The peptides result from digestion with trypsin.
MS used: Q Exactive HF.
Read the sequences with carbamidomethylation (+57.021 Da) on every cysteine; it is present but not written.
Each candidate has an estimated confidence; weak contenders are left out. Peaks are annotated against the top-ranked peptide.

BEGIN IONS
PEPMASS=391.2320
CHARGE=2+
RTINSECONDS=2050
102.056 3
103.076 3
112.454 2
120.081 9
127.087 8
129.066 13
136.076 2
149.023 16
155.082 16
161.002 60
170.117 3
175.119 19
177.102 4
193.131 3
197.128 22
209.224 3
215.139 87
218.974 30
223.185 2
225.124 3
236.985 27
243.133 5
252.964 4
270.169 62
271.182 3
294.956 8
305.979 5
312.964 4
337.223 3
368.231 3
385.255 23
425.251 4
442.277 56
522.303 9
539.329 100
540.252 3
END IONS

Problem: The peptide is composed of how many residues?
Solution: 7 residues long.

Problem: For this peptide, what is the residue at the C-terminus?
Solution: The residue is arginine (R).

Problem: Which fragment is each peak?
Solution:
- a1, 102.056
- int(PG-CO), 127.087
- int(PG), 155.082
- y1, 175.119
- a2, 215.139
- b2-H2O, 225.124
- b2, 243.133
- y5^2, 270.169
- y3-NH3, 368.231
- y3, 385.255
- y4-NH3, 425.251
- y4, 442.277
- y5-NH3, 522.303
- y5, 539.329

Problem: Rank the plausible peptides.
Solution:
- EIPGPIR (prob. 98%)

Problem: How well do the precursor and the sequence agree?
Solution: The calculated m/z equals 391.2320; accordingly, the error equals +0.1 ppm.

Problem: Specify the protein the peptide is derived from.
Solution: Cubilin (CUBN, O60494), residues 2057 to 2063.

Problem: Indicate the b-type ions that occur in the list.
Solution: b2.

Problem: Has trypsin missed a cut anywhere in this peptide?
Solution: None present.